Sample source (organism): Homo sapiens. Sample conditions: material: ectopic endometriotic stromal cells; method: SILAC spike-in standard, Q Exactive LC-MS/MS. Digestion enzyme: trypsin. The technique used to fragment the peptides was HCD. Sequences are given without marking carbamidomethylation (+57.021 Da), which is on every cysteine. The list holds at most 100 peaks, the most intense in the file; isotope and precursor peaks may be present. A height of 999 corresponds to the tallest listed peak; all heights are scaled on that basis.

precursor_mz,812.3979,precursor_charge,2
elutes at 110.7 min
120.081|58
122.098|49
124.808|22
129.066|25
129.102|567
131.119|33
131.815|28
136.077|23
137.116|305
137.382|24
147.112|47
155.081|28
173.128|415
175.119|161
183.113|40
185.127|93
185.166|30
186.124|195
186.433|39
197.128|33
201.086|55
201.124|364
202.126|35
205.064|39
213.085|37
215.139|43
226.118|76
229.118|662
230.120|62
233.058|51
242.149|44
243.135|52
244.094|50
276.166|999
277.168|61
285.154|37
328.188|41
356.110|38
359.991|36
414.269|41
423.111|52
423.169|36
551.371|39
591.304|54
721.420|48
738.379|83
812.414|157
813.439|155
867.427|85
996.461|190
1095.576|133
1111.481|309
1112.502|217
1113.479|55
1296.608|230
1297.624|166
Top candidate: VEVGKDQ[Deamidated]EFTVDTR [99%]
Chemical formula: C69H110N18O27; Precursor mass error: +1.5 ppm; Matched intensity: 51%; Taxon: Homo sapiens; Order taken from the database: V1-E2, G4-K5, T10-D12
Matched peaks: 120.081 imm F, 175.119 y1, 186.124 int. GK, 201.124 a2, 202.126 a2 isotope, 229.118 b2, 230.120 b2 isotope, 276.166 y2, 277.168 y2 isotope, 328.188 b3, 591.304 y5, 738.379 y6, 867.427 y7, 996.461 y8, 1111.481 y9, 1296.608 y11